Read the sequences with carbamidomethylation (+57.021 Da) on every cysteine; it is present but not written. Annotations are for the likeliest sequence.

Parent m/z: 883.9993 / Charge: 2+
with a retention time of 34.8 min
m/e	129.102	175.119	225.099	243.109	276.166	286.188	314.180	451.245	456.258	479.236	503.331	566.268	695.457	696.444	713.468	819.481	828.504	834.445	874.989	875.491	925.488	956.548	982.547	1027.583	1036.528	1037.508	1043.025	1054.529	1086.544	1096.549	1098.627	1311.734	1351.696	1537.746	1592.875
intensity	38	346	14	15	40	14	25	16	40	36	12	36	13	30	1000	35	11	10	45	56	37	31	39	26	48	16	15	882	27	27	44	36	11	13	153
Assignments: 175.12 [y1], 503.33 [y4], 713.47 [y6], 956.55 [y9], 1027.58 [y10], 1098.63 [y11], 1311.73 [y13], 819.48 [y16++], 456.26 [b4], 1054.53 [b11], 1351.70 [b14], 1592.88 [b16], 286.19 [y2-NH3], 695.46 [y6-H2O], 696.44 [y6-NH3], 1036.53 [b11-H2O], 1037.51 [b11-NH3], 874.99 [precursor-H2O++], 875.49 [precursor-NH3++]
Likeliest peptide: EGLRNVAAGADPISLKR (high)
Mods: none
Molecular formula: C75H131N25O24
Intensity explained: 88%
Bonds covered: 9 of 16
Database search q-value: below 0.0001

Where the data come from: Source organism: Microbacterium sp. Sample details: strain: HG3. The peptides result from digestion with trypsin. Spectra from Q Exactive HF.